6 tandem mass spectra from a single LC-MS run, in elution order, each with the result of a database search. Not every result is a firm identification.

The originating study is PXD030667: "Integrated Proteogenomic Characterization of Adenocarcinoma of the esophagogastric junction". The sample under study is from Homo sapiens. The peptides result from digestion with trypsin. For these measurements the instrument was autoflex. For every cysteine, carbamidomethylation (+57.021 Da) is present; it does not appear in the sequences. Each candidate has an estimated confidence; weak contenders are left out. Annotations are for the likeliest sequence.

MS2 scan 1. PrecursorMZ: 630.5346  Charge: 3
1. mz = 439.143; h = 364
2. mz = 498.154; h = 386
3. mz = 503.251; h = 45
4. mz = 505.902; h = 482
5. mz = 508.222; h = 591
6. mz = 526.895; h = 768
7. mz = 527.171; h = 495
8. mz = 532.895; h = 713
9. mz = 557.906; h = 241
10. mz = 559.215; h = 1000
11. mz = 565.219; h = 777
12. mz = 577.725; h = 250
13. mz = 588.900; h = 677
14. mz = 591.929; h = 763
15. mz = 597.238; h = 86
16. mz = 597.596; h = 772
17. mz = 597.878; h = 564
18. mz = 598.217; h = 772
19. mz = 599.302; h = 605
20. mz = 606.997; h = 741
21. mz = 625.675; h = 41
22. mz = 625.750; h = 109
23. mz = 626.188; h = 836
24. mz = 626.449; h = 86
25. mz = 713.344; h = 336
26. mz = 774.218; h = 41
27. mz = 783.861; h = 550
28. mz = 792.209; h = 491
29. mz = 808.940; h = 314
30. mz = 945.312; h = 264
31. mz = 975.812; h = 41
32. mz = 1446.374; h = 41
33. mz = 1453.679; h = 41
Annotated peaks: none
Best candidate: unassigned

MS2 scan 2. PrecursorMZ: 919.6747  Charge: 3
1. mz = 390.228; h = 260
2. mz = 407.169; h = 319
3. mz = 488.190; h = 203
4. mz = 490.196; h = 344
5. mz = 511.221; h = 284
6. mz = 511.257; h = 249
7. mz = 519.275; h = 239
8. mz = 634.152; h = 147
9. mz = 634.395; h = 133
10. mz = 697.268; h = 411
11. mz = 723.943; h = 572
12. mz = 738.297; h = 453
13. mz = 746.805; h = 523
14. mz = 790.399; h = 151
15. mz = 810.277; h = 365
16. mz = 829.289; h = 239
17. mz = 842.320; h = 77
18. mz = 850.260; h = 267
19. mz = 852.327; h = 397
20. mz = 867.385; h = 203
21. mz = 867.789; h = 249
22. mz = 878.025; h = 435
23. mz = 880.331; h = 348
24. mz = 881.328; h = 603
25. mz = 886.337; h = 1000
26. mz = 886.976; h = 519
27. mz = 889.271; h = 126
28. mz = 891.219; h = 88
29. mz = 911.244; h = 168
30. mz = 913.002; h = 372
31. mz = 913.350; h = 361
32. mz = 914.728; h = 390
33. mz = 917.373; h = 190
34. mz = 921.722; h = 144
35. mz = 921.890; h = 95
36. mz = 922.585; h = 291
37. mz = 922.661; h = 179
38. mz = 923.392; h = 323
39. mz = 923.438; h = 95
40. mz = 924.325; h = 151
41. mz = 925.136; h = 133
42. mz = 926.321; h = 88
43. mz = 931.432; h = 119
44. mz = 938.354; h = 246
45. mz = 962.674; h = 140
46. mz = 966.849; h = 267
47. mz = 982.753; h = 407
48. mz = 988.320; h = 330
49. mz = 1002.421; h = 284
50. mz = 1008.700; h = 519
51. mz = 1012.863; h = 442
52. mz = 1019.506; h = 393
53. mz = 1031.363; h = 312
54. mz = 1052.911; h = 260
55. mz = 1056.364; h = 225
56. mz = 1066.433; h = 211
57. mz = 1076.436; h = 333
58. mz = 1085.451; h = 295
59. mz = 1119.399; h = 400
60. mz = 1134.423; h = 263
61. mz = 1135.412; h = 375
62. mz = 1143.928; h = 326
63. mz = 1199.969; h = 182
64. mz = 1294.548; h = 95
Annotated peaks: none
Best candidate: not identified

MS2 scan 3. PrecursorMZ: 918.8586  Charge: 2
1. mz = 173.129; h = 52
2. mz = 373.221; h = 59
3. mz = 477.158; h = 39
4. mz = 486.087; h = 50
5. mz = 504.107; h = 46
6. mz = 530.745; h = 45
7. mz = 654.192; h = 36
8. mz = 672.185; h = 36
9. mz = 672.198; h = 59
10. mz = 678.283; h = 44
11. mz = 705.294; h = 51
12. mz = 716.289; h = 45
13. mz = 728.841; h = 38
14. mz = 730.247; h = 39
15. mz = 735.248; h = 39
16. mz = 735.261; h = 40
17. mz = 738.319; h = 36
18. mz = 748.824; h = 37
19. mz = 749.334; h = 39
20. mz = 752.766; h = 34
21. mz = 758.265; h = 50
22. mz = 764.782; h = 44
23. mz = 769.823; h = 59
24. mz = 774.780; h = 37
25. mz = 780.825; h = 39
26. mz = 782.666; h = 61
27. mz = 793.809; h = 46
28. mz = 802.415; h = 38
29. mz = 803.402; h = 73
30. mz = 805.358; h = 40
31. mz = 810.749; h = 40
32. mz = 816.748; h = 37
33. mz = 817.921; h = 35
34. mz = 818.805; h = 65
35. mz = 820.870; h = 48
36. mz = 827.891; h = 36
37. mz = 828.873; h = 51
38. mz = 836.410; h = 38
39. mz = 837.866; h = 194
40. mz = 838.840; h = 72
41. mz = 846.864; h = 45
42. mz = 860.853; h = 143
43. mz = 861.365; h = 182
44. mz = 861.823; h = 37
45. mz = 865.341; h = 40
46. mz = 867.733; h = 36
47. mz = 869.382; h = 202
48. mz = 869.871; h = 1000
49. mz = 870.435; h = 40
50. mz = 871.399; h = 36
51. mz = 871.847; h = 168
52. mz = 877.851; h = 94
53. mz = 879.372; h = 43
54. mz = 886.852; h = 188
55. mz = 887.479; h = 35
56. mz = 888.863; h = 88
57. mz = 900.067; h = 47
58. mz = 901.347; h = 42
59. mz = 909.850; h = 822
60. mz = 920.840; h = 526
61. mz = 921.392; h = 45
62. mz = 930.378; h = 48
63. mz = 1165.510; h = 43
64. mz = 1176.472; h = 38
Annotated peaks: none
Best candidate: unassigned

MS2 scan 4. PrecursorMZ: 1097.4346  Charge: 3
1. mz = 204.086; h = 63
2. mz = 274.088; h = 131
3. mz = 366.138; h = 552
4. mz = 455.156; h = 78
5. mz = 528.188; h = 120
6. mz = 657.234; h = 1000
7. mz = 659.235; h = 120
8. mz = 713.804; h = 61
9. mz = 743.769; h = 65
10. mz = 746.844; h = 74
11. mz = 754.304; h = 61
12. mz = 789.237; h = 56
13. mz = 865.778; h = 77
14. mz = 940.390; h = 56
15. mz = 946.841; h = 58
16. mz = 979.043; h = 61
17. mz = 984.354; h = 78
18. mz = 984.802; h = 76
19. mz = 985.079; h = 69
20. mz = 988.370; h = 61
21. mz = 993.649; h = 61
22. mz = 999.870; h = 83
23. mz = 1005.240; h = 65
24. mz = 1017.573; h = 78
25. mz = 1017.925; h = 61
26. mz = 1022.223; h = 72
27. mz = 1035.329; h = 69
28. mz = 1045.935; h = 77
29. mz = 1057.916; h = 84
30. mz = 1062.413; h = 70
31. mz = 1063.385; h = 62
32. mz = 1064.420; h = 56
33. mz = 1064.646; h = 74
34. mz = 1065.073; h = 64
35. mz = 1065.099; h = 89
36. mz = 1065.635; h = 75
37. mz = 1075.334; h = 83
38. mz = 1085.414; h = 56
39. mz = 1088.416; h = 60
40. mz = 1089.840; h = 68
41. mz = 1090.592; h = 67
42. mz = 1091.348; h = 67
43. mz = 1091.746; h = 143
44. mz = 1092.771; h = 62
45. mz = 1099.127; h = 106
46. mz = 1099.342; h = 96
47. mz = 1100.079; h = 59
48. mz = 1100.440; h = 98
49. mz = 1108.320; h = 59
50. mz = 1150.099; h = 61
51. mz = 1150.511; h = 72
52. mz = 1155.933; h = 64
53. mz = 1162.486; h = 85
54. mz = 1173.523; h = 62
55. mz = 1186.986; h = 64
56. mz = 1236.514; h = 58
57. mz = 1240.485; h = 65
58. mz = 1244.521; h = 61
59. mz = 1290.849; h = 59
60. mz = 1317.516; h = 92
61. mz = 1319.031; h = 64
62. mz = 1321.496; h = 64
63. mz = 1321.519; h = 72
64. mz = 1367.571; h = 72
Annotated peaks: none
Best candidate: no confident match

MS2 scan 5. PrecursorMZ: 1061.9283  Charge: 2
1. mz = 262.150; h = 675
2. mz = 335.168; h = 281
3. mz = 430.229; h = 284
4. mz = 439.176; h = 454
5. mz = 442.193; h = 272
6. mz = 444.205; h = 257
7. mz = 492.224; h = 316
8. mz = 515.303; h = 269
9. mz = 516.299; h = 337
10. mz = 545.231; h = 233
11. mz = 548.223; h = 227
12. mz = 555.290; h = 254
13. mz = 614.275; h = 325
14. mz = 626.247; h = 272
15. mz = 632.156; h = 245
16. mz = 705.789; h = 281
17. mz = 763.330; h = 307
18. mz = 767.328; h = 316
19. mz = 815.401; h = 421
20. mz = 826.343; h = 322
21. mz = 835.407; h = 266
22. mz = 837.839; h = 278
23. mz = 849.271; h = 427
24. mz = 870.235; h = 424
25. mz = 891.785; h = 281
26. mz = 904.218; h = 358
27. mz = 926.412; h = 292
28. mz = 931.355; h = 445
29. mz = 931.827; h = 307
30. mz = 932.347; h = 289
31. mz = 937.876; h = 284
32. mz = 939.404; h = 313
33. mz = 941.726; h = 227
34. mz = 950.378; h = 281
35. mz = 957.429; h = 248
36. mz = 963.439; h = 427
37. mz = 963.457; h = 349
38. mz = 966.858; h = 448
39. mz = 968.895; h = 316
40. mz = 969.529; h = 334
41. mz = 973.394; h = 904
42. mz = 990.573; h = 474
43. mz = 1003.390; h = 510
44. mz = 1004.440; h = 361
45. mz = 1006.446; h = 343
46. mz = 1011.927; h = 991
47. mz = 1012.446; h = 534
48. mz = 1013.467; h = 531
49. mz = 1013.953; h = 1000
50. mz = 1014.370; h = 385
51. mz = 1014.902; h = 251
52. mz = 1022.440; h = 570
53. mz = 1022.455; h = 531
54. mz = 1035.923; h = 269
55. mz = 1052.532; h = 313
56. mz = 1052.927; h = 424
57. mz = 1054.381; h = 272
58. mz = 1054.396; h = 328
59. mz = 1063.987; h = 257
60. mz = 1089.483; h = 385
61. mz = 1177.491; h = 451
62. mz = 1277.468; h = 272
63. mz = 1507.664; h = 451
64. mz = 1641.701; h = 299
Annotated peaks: 262.15 (y2), 1507.66 (y13), 931.36 (b7), 1052.93 (precursor-H2O(2+))
Best candidate: RYS(ph)EPSMPSSQECLESR
Reliability: 20%
Runners-up: RYSEPS(ph)MPSSQECLESR, 10%; RY(ph)SEPSMPSSQECLESR, 10%; RYSEPSMPS(ph)SQECLESR, 5%
Same sequence; the site is what is uncertain.

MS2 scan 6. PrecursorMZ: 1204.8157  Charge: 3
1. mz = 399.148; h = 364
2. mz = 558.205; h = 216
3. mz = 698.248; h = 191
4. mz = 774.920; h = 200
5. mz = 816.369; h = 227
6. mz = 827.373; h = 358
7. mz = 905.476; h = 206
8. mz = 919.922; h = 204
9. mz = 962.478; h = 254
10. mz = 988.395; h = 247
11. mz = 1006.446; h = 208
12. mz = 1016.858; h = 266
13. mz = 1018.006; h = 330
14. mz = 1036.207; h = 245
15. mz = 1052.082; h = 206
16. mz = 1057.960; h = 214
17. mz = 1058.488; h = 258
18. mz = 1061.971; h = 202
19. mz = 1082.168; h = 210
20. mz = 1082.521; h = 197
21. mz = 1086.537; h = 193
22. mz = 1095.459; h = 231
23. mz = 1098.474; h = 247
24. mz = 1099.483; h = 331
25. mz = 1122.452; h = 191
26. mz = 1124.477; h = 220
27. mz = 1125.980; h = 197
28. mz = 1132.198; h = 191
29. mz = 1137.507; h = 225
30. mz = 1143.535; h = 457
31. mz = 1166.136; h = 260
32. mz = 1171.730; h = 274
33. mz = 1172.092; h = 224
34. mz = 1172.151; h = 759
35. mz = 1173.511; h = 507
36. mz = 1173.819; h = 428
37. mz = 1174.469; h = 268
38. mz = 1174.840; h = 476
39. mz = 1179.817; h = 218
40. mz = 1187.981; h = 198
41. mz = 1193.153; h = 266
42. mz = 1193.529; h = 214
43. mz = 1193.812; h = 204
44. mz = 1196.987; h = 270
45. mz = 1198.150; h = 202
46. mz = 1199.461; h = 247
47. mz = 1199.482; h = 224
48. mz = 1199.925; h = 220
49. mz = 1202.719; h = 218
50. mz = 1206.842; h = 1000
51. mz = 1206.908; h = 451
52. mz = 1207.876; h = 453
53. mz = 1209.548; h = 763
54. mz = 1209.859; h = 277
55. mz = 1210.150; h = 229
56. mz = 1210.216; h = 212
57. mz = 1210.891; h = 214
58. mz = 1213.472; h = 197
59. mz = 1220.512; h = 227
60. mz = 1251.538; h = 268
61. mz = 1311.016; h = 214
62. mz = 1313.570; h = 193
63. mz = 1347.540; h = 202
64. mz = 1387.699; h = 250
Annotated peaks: none
Best candidate: unidentified